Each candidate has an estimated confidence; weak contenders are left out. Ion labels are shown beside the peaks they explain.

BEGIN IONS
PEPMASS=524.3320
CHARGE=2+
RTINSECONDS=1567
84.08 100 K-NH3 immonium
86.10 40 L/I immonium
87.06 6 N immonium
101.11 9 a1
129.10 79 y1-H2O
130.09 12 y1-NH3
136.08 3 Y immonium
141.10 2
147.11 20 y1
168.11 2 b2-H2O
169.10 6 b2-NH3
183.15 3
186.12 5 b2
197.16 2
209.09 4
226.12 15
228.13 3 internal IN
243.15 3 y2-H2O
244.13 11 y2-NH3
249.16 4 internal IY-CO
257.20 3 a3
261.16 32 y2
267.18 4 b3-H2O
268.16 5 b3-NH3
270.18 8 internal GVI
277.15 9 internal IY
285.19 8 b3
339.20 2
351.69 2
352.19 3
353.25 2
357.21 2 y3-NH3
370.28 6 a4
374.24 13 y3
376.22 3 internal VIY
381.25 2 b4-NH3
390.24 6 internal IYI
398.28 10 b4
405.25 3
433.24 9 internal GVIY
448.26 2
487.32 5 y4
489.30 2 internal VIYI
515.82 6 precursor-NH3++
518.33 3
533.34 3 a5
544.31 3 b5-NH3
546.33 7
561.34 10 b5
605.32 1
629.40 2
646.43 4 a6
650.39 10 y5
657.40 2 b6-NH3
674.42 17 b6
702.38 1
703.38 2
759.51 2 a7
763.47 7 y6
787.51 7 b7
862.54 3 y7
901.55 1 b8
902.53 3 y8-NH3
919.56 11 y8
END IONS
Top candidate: KGVIYIINK - 0.99
Modifications: none
Elemental formula: C50H86N12O12
Calculated mass: 1046.6488 Da
Organism: Caulobacter vibrioides

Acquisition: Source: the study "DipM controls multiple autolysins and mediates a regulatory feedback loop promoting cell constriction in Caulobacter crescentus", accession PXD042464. The sample was prepared from Caulobacter vibrioides. Sample conditions: strain: NA1000 derivative; material: cells; extract: anti-FLAG co-immunoprecipitation after formaldehyde crosslinking. Proteins were proteolysed with trypsin. Instrument used: Q Exactive Plus. Fragmentation used: HCD.